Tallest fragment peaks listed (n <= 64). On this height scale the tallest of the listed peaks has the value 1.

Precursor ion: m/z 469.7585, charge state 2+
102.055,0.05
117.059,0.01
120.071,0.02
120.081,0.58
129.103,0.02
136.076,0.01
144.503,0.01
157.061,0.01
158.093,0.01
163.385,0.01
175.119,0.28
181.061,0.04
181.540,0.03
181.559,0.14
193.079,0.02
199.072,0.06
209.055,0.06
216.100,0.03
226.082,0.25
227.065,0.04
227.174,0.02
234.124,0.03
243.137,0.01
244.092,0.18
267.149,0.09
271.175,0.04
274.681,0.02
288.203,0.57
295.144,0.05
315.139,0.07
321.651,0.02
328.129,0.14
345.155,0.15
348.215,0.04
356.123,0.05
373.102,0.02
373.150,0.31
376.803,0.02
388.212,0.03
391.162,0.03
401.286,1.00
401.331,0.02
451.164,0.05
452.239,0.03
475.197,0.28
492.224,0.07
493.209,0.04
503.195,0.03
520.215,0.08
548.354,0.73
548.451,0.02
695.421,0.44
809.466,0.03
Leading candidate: ENFFILR (50%) / ENFFLLR (50%)
Leucine and isoleucine cannot be told apart here.
Precursor neutral mass: 937.502 Da
What each peak is (top candidate):
mz,ion
102.055,a1+
120.081,immonium F
158.093,y1-NH3+
175.119,y1+
216.100,a2+
226.082,b2-H2O+
227.065,b2-NH3+
227.174,int. IL
244.092,b2+
267.149,int. FF-CO
271.175,y2-NH3+
274.681,y4++
288.203,y2+
295.144,int. FF
348.215,y5++
373.150,b3-H2O+
391.162,b3+
401.286,y3+
520.215,b4-H2O+
548.354,y4+
695.421,y5+
809.466,y6+

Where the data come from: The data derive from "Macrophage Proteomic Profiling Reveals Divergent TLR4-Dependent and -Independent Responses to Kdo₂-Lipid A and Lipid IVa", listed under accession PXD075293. organism=Mus musculus. Sample conditions: strain: immortalized bone-marrow-derived macrophages (iBMDM); material: cells; genotype: wild type; treatment: Pam3CSK4 priming then transfected Kdo2-lipid A (double stimulation); time: 6 h priming then 24 h transfection. Proteolytic enzyme: trypsin. Spectra were recorded on LTQ Orbitrap Elite using HCD fragmentation.